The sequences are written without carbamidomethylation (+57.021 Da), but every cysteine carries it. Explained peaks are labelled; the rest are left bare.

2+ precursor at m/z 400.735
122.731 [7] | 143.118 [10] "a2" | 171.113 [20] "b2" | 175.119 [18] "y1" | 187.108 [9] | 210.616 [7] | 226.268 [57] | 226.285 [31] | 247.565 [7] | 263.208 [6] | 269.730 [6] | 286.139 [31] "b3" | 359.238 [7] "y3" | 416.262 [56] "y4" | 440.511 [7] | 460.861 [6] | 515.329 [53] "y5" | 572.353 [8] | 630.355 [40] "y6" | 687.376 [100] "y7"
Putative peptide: LGDVGLAR [99%]
Modified residues: none | Molecular formula: C34H61N11O11 | Bonds covered: 6 of 7 | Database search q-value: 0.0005 | Source protein: Uncharacterized protein (CHLRE_12g532050v5, A0A2K3D4W4) | Neutral mass: 799.455 Da

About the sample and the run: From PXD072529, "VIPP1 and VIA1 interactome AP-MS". Organisms in this study: Synechocystis sp. PCC 6803 and Chlamydomonas reinhardtii. Sample conditions: extract: co-immunoprecipitation eluate, in-gel trypsin digest. Digested with trypsin. Fragmentation = HCD.